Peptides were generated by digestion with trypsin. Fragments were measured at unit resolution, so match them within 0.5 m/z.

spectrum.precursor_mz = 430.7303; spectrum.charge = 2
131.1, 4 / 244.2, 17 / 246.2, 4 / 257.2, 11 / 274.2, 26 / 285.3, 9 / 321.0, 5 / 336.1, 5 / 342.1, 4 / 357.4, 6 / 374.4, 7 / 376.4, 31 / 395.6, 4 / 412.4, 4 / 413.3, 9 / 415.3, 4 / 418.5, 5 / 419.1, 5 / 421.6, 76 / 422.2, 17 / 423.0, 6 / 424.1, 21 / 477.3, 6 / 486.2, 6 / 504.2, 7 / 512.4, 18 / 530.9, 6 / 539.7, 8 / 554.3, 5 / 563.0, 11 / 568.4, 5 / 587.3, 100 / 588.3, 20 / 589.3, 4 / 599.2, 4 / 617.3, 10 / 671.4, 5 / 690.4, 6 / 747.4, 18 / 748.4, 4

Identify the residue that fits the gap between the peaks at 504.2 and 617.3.
A residue mass of 113.1, that of leucine or isoleucine (L/I), matches the observed gap of 113.1.

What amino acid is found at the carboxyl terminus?
Lysine, i.e. K.

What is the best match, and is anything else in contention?
LC[+57.0215]TEIPK
Conf.: 99%

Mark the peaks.
587.3 → y5
421.6 → precursor-H2O++
274.2 → b2
588.3 → y5 isotope
747.4 → y6
244.2 → y2
617.3 → b5
285.3 → y5-H2O++
504.2 → b4
246.2 → a2
599.2 → b5-H2O
748.4 → y6 isotope

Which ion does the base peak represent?
m/z 587.3 is identified as y5, representing the last 5 residues (TEIPK), charge 1+.